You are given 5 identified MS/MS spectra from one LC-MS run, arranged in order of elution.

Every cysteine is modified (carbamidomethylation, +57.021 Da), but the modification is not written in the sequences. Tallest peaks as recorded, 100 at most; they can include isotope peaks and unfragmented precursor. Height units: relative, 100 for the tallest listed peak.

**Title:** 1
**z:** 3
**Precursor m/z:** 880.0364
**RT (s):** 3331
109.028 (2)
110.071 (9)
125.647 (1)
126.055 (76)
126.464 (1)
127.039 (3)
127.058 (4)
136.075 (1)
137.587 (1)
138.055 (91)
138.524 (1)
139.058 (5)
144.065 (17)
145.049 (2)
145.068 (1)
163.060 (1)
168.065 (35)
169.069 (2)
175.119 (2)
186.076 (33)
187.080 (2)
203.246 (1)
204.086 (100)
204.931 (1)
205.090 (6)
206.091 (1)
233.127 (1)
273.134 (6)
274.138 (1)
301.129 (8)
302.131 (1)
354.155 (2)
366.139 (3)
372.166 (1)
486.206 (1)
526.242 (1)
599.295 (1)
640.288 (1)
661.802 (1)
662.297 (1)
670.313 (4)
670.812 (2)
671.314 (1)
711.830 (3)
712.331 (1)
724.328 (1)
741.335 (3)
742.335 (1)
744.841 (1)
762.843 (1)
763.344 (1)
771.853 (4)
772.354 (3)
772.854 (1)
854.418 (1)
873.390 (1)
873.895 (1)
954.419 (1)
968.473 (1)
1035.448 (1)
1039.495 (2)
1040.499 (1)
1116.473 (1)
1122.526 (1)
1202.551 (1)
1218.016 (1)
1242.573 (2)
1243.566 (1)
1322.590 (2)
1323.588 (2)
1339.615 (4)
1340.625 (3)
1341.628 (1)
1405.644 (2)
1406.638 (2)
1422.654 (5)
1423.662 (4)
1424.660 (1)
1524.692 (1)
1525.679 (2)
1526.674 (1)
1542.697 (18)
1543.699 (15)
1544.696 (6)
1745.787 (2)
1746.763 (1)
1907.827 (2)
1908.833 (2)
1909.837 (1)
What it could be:
1. HYAN(HexNAc4Hex3)ITNGMYR (confidence 0.90)
Mods: an N-glycan of composition HexNAc4Hex3 on N4 | Monoisotopic mass: 2637.0899 Da | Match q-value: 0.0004 | Species: Mus musculus | Neutral mass: 2637.087 Da
Annotated peaks: 175.119 [y1], 526.242 [y4], 640.288 [y5], 741.335 [y6], 854.418 [y7], 1039.495 [y9], 301.129 [b2], 599.295 [b5], 354.155 [b3-H2O], 273.134 [a2], 138.055 [HexNAc fragment oxonium], 144.065 [HexNAc fragment oxonium], 168.065 [HexNAc-2H2O oxonium], 186.076 [HexNAc-H2O oxonium], 204.086 [HexNAc oxonium], 366.139 [HexHexNAc oxonium], 670.313 [Y0++], 771.853 [Y1++], 873.390 [Y2++], 1339.615 [Y0], 1542.697 [Y1], 1745.787 [Y2], 1907.827 [Y3], 110.071 [immonium H], 136.075 [immonium Y], 139.058 [HexNAc fragment oxonium iso1], 145.068 [HexNAc fragment oxonium iso1], 169.069 [HexNAc-2H2O oxonium iso1], 187.080 [HexNAc-H2O oxonium iso1], 205.090 [HexNAc oxonium iso1], 206.091 [HexNAc oxonium iso2], 274.138 [a2 iso1], 302.131 [b2 iso1], 670.812 [Y0++ iso1], 671.314 [Y0++ iso2], 742.335 [y6 iso1], 772.354 [Y1++ iso1], 772.854 [Y1++ iso2], 873.895 [Y2++ iso1], 1040.499 [y9 iso1], 1340.625 [Y0 iso1], 1341.628 [Y0 iso2], 1543.699 [Y1 iso1], 1544.696 [Y1 iso2], 1908.833 [Y3 iso1], 1909.837 [Y3 iso2]

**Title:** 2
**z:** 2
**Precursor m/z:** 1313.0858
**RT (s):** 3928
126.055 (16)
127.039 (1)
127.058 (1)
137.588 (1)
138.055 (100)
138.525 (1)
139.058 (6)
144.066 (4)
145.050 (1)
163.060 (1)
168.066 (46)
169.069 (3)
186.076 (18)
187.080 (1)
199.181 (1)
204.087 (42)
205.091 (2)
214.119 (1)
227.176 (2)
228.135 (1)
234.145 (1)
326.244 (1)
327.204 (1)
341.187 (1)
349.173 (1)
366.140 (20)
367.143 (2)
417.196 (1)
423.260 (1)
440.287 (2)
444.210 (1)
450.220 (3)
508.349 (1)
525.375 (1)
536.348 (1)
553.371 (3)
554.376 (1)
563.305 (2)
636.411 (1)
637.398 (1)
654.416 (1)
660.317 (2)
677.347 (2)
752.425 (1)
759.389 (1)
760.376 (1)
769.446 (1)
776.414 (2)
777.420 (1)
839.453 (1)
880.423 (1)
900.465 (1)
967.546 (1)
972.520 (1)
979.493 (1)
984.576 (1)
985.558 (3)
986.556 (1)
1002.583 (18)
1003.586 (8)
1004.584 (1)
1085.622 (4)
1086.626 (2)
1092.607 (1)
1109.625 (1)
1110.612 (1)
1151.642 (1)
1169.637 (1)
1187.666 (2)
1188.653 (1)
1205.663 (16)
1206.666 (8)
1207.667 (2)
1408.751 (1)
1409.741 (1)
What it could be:
1. VN(HexNAc4Hex5)LSKINSK (confidence 0.90)
Mods: an N-glycan of composition HexNAc4Hex5 on N2 | Monoisotopic mass: 2624.1686 Da | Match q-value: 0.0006 | Species: Mus musculus | Neutral mass: 2624.157 Da
Annotated peaks: 234.145 [y2], 327.204 [b3], 769.446 [b7], 138.055 [HexNAc fragment oxonium], 144.066 [HexNAc fragment oxonium], 168.066 [HexNAc-2H2O oxonium], 186.076 [HexNAc-H2O oxonium], 204.087 [HexNAc oxonium], 366.140 [HexHexNAc oxonium], 1002.583 [Y0], 1205.663 [Y1], 228.135 [internal NL], 139.058 [HexNAc fragment oxonium iso1], 169.069 [HexNAc-2H2O oxonium iso1], 187.080 [HexNAc-H2O oxonium iso1], 205.091 [HexNAc oxonium iso1], 367.143 [HexHexNAc oxonium iso1], 1003.586 [Y0 iso1], 1004.584 [Y0 iso2], 1206.666 [Y1 iso1], 1207.667 [Y1 iso2]

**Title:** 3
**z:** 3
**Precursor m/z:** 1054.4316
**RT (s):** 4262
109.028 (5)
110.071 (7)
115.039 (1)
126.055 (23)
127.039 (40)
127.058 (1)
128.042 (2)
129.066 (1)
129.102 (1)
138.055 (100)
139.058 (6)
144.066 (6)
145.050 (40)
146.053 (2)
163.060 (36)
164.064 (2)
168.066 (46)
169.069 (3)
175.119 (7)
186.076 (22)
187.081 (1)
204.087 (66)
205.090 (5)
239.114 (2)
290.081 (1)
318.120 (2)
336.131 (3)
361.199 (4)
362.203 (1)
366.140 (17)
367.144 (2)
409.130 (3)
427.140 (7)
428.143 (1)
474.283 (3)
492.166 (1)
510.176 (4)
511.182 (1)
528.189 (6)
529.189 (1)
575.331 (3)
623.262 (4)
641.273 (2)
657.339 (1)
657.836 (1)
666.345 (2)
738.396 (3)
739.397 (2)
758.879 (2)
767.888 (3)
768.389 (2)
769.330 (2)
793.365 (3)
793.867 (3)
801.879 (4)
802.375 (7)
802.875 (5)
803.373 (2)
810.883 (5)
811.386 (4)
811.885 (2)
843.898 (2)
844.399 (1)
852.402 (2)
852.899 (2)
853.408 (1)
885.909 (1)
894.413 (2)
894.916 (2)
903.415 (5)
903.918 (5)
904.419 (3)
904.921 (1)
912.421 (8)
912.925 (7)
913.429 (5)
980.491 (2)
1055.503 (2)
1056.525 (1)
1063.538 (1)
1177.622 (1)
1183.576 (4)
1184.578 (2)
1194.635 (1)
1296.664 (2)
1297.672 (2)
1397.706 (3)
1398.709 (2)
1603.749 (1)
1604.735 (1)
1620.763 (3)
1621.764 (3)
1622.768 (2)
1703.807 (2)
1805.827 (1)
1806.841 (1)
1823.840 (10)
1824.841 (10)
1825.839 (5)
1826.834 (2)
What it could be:
1. ECHTIQN(HexNAc2Hex7)YTLWR (confidence 0.90)
Mods: an N-glycan of composition HexNAc2Hex7 on N7 | Monoisotopic mass: 3160.2800 Da | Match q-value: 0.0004 | Species: Mus musculus | Neutral mass: 3160.273 Da
Annotated peaks: 175.119 [y1], 361.199 [y2], 474.283 [y3], 575.331 [y4], 738.396 [y5], 980.491 [y7], 1194.635 [y9], 666.345 [y10++], 290.081 [b2], 427.140 [b3], 641.273 [b5], 769.330 [b6], 657.339 [y10-H2O++], 409.130 [b3-H2O], 510.176 [b4-H2O], 623.262 [b5-H2O], 138.055 [HexNAc fragment oxonium], 144.066 [HexNAc fragment oxonium], 168.066 [HexNAc-2H2O oxonium], 186.076 [HexNAc-H2O oxonium], 204.087 [HexNAc oxonium], 366.140 [HexHexNAc oxonium], 528.189 [Hex2HexNAc oxonium], 810.883 [Y0++], 912.421 [Y1++], 1620.763 [Y0], 1823.840 [Y1], 239.114 [internal HT], 110.071 [immonium H], 139.058 [HexNAc fragment oxonium iso1], 169.069 [HexNAc-2H2O oxonium iso1], 187.081 [HexNAc-H2O oxonium iso1], 205.090 [HexNAc oxonium iso1], 362.203 [y2 iso1], 367.144 [HexHexNAc oxonium iso1], 428.143 [b3 iso1], 511.182 [b4-H2O iso1], 529.189 [Hex2HexNAc oxonium iso1], 657.836 [y10-H2O++ iso1], 739.397 [y5 iso1], 811.386 [Y0++ iso1], 811.885 [Y0++ iso2], 912.925 [Y1++ iso1], 913.429 [Y1++ iso2], 1621.764 [Y0 iso1], 1622.768 [Y0 iso2], 1824.841 [Y1 iso1], 1825.839 [Y1 iso2], 1826.834 [Y1 iso3]

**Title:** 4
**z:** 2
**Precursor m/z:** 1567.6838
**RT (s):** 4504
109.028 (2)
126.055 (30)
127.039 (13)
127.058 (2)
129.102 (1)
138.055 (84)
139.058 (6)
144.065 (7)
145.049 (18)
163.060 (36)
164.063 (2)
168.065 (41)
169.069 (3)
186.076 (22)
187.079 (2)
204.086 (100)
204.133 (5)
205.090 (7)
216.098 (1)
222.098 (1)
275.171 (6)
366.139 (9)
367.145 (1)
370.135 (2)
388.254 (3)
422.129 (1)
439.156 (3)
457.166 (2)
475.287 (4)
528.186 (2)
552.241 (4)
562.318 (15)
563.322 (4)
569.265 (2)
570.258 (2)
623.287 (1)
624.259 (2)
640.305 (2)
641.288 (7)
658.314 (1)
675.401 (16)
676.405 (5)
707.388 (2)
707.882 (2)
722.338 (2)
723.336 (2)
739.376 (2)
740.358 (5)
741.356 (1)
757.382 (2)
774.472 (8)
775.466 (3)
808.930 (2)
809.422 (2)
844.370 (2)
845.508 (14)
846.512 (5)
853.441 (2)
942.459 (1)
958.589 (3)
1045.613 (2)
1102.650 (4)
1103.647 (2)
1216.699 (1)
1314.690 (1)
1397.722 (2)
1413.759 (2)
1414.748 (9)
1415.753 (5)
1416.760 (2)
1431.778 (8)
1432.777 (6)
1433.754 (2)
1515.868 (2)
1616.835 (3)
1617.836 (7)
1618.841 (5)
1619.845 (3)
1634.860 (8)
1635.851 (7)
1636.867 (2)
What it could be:
1. QSN(HexNAc2Hex8)GSIAVISSLAGK (confidence 0.90)
Mods: an N-glycan of composition HexNAc2Hex8 on N3 | Monoisotopic mass: 3133.3542 Da | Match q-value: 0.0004 | Species: Mus musculus | Neutral mass: 3133.353 Da
Annotated peaks: 204.133 [y2], 275.171 [y3], 388.254 [y4], 475.287 [y5], 562.318 [y6], 675.401 [y7], 774.472 [y8], 845.508 [y9], 958.589 [y10], 1102.650 [y12], 216.098 [b2], 658.314 [b7], 757.382 [b8], 129.102 [y1-H2O], 370.135 [b4-NH3], 457.166 [b5-NH3], 569.265 [b6-H2O], 640.305 [b7-H2O], 641.288 [b7-NH3], 739.376 [b8-H2O], 740.358 [b8-NH3], 853.441 [b9-NH3], 138.055 [HexNAc fragment oxonium], 144.065 [HexNAc fragment oxonium], 168.065 [HexNAc-2H2O oxonium], 186.076 [HexNAc-H2O oxonium], 204.086 [HexNAc oxonium], 366.139 [HexHexNAc oxonium], 528.186 [Hex2HexNAc oxonium], 1431.778 [Y0], 1634.860 [Y1], 139.058 [HexNAc fragment oxonium iso1], 169.069 [HexNAc-2H2O oxonium iso1], 187.079 [HexNAc-H2O oxonium iso1], 205.090 [HexNAc oxonium iso1], 367.145 [HexHexNAc oxonium iso1], 563.322 [y6 iso1], 676.405 [y7 iso1], 741.356 [b8-NH3 iso1], 846.512 [y9 iso1], 1103.647 [y12 iso1], 1432.777 [Y0 iso1], 1635.851 [Y1 iso1], 1636.867 [Y1 iso2]

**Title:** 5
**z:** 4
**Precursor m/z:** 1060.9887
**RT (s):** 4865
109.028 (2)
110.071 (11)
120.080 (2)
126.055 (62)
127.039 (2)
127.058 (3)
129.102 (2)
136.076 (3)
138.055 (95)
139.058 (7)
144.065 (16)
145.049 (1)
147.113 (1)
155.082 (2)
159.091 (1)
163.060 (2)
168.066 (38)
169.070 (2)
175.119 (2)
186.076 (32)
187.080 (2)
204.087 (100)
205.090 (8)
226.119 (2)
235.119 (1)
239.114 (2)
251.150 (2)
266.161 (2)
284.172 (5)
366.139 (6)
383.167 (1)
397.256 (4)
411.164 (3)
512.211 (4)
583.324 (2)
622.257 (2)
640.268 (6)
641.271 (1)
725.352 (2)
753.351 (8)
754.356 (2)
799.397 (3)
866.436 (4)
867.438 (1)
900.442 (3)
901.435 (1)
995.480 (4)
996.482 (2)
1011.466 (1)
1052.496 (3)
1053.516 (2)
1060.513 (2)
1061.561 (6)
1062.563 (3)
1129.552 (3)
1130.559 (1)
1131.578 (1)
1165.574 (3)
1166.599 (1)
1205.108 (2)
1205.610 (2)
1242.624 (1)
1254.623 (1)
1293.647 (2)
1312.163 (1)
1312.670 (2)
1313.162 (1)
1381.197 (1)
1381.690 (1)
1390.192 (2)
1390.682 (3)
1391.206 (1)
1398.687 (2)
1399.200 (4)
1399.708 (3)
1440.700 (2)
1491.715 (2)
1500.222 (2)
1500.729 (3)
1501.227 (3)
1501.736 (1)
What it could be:
1. GDTHTQILEGLQFNLTQTSEADIHK carrying about 1445 Da of N-glycan of unsettled composition (confidence 0.90)
Neutral mass: 4239.926 Da
Annotated peaks: 147.113 [y1], 284.172 [y2], 397.256 [y3], 583.324 [y5], 799.397 [y7], 900.442 [y8], 1129.552 [y10], 1242.624 [y11], 411.164 [b4], 512.211 [b5], 640.268 [b6], 753.351 [b7], 866.436 [b8], 995.480 [b9], 1052.496 [b10], 1165.574 [b11], 1293.647 [b12], 1440.700 [b13], 129.102 [y1-H2O], 266.161 [y2-H2O], 1011.466 [y9-NH3], 622.257 [b6-H2O], 383.167 [a4], 138.055 [HexNAc fragment oxonium], 144.065 [HexNAc fragment oxonium], 168.066 [HexNAc-2H2O oxonium], 186.076 [HexNAc-H2O oxonium], 204.087 [HexNAc oxonium], 366.139 [HexHexNAc oxonium], 1398.687 [Y0++], 1500.222 [Y1++], 239.114 [internal TH], 251.150 [internal IH], 110.071 [immonium H], 120.080 [immonium F], 139.058 [HexNAc fragment oxonium iso1], 169.070 [HexNAc-2H2O oxonium iso1], 187.080 [HexNAc-H2O oxonium iso1], 205.090 [HexNAc oxonium iso1], 641.271 [b6 iso1], 754.356 [b7 iso1], 867.438 [b8 iso1], 996.482 [b9 iso1], 1130.559 [y10 iso1], 1399.200 [Y0++ iso1], 1399.708 [Y0++ iso2], 1500.729 [Y1++ iso1], 1501.227 [Y1++ iso2], 1501.736 [Y1++ iso3]

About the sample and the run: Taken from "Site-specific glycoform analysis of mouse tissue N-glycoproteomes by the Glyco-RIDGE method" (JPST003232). Sample from Mus musculus. The study maps site-specific N-glycoforms across six mouse tissues (kidney, liver, pancreas, spleen, stomach, testis) to compare glycan heterogeneity between tissues. It uses an MS1-based glycopeptide detection method (Glyco-RIDGE). Glycopeptides were desialylated and some were fractionated on reversed-phase (ODS) before LC-MS. Recorded for this sample: material: liver. Digestion enzyme: trypsin. The data come from LTQ Orbitrap Velos.